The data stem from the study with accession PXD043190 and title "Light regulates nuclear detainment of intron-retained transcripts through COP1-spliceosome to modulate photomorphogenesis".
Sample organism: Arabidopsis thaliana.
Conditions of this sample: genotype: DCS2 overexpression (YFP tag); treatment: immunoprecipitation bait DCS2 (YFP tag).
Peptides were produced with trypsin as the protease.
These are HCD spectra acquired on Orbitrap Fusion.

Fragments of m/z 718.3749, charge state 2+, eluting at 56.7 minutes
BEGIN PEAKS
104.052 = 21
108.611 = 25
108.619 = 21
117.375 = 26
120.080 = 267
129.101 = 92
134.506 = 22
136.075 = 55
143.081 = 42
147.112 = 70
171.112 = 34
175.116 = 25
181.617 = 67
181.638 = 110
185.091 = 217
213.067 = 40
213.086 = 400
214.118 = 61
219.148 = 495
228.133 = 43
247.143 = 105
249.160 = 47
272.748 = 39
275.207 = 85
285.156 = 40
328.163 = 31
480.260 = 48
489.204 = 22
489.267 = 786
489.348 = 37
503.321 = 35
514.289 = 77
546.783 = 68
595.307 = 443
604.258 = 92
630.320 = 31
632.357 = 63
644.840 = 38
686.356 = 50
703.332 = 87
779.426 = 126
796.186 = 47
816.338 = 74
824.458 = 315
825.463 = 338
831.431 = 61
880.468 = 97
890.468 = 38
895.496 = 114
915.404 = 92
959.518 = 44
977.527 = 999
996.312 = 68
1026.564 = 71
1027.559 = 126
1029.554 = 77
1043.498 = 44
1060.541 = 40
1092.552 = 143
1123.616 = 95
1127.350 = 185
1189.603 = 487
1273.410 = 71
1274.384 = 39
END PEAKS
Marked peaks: 120.080 is imm F | 129.101 is y1-H2O | 147.112 is y1 | 185.091 is int. PD-CO | 213.086 is int. PD | 219.148 is a2 | 247.143 is b2 | 275.207 is y2 | 480.260 is y8-H2O^2+ | 489.267 is y8^2+ | 503.321 is y4 | 546.783 is y9^2+ | 595.307 is y10^2+ | 604.258 is int. PTFEE | 632.357 is y5 | 644.840 is y11^2+ | 703.332 is int. PTFEEV | 779.426 is y6 | 880.468 is y7 | 959.518 is y8-H2O | 977.527 is y8 | 1092.552 is y9 | 1189.603 is y10
Possible identities:
* FVPDPTFEEVKK	99%
Chemical formula: C68H102N14O20 | Theoretical neutral mass: 1434.7395 Da | Precursor error: -2.9 ppm | Bond coverage: 10 of 11 | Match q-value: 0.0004